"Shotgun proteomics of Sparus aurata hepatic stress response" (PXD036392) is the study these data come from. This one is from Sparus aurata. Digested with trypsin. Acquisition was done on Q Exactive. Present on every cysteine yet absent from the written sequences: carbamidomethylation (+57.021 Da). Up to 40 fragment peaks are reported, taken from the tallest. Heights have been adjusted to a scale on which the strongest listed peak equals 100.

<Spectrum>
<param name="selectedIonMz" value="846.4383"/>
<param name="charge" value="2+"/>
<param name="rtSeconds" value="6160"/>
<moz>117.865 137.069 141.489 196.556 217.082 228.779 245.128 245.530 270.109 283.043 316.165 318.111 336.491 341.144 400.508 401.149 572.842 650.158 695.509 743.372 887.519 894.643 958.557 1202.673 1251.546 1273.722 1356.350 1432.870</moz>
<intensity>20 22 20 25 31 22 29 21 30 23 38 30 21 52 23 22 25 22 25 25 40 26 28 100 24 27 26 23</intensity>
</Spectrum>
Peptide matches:
1) MADTAPFAVQAEVTLK (probable, 90%)
PTMs: none
Chemical formula: C75H122N18O24S
Cleavages seen: 5 of 15
Order not shown by the fragments: M1-D3, P6-F7, V9-K16
Marked peaks:
- 1202.673: y11
- 887.519: y8
- 316.165: int. APF
- 318.111: b3
- 958.557: y9
- 1273.722: y12
- 401.149: b4-H2O